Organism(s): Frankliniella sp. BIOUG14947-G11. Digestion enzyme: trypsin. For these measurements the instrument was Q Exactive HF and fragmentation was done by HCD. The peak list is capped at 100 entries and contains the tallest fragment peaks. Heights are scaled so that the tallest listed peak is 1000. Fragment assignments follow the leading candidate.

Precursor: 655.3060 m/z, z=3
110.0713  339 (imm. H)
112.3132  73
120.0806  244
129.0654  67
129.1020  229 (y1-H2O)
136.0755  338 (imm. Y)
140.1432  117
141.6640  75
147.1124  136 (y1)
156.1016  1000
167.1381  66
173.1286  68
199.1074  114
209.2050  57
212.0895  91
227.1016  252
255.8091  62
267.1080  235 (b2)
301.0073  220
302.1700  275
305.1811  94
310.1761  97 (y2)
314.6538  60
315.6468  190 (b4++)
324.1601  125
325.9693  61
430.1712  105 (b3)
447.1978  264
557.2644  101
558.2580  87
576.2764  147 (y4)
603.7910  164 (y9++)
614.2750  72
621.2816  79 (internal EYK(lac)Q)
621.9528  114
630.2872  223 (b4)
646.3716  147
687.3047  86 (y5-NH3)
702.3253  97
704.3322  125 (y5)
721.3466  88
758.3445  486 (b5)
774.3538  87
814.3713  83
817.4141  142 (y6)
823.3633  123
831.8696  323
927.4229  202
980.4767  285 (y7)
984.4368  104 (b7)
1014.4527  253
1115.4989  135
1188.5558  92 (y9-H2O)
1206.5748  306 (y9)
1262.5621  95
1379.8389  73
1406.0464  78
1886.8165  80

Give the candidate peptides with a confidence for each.
HEYK(lac)QPEYIQHEYK
ID confidence: 90%

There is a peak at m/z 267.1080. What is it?
That's b2 at m/z 267.1080, in other words the first 2 residues (HE), charge 1+.

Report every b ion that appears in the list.
b2, b3, b4, b5 and b7.

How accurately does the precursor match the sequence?
The error is -7.6 ppm, given a calculated m/z of 655.3110.